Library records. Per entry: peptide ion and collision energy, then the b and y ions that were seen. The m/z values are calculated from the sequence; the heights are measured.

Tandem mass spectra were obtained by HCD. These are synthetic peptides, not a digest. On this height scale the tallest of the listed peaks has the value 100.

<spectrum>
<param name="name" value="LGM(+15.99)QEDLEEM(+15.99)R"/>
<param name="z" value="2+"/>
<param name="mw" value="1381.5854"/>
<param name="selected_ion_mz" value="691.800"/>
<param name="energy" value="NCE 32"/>
<x>171.113 175.119 318.148 322.154 446.207 451.197 469.200 533.229 575.249 580.240 606.747 635.258 690.276 693.324 803.360 808.351 937.393 1065.452 1208.481 1212.487 1269.509</x>
<i>29 25 63 39 17 56 6 10 21 81 19 6 9 64 3 100 92 73 2 2 15</i>
<ion>"b2" "y1" "b3" "y2" "b4" "y3" "y7++" "y8++" "b5" "y4" "y9++" "y10++" "b6" "y5" "b7" "y6" "y7" "y8" "b10" "y9" "y10"</ion>
</spectrum>

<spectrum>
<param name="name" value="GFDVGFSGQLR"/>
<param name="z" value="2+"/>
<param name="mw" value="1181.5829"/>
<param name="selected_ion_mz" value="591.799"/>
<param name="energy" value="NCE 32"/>
<x>175.119 205.097 288.203 320.124 416.262 419.193 473.283 476.214 560.315 707.383 764.405 863.473 978.500</x>
<i>5 25 2 61 1 2 10 2 26 20 100 17 17</i>
<ion>"y1" "b2" "y2" "b3" "y3" "b4" "y4" "b5" "y5" "y6" "y7" "y8" "y9"</ion>
</spectrum>

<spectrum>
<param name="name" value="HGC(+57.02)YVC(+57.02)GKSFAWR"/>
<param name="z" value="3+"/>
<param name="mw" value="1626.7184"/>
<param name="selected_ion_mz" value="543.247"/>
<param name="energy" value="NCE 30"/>
<x>175.119 195.088 355.118 397.719 426.230 432.235 506.245 518.182 525.218 555.779 579.304 617.250 637.311 666.336 717.326 745.837 777.281 794.431 834.302 851.452 1011.483 1110.551</x>
<i>15 20 15 5 10 15 25 40 10 10 35 45 10 100 25 85 15 10 15 35 40 5</i>
<ion>"y1" "b2" "b3" "y6++" "y7++" "y3" "y8++" "b4" "b9++" "y9++" "y4" "b5" "y10++" "y5" "y11++" "y12++" "b6" "y6" "b7" "y7" "y8" "y9"</ion>
</spectrum>

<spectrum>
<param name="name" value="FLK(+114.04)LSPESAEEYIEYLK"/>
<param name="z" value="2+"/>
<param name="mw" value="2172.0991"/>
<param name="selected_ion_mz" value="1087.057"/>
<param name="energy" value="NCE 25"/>
<x>147.113 260.197 261.160 423.260 503.298 552.303 616.382 665.387 703.414 779.370 828.450 929.509 956.981 957.493 1013.523 1014.004 1016.541 1157.573 1244.604 1373.647 1470.700 1508.727 1557.732 1621.811 1670.816 1750.853</x>
<i>4 5 2 11 65 11 56 6 65 3 7 7 62 45 6 6 3 7 10 4 100 3 72 5 36 2</i>
<ion>"y1" "y2" "b2" "y3" "b3" "y4" "b4" "y5" "b5" "y13++" "y6" "b7" "y15++" "y7" "y16++" "b16++" "b8" "y9" "y10" "y11" "y12" "b12" "y13" "b13" "y14" "b14"</ion>
</spectrum>

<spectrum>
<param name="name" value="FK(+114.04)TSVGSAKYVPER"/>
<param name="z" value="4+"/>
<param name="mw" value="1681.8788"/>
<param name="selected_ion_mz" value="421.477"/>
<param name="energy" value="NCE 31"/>
<x>175.119 201.111 304.162 390.214 396.224 398.216 401.214 431.743 475.259 491.261 500.283 503.769 553.304 578.293 592.309 596.820 647.344 663.346 677.362 791.441 862.478 892.452 1006.532</x>
<i>36 12 19 15 23 5 100 5 13 6 40 82 23 23 6 17 15 99 6 13 7 5 8</i>
<ion>"y1" "y3++" "y2" "b2" "y6++" "y11+++" "y3" "y7++" "y8++" "b3" "y4" "y9++" "y10++" "b4" "b10++" "y11++" "y12++" "y5" "b5" "y6" "y7" "b8" "y9"</ion>
</spectrum>

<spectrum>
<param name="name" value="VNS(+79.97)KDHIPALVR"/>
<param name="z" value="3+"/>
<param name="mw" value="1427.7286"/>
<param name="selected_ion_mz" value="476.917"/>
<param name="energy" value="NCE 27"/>
<x>175.119 214.119 278.184 334.726 381.153 387.271 437.695 458.309 555.361 608.316 665.337 668.445 761.298 805.504 874.382</x>
<i>3 2 40 2 14 5 9 7 100 1 2 2 14 1 4</i>
<ion>"y1" "b2" "y5++" "y6++" "b6++" "y3" "b7++" "y4" "y5" "y10++" "y11++" "y6" "b6" "y7" "b7"</ion>
</spectrum>

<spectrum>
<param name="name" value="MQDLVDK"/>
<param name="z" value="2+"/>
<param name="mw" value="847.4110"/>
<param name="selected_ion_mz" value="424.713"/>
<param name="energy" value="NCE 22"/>
<x>147.113 260.106 262.140 359.193 361.208 375.133 474.292 488.217 587.286 589.319 717.378</x>
<i>13 40 16 7 8 11 8 4 3 100 70</i>
<ion>"y1" "b2" "y2" "y6++" "y3" "b3" "y4" "b4" "b5" "y5" "y6"</ion>
</spectrum>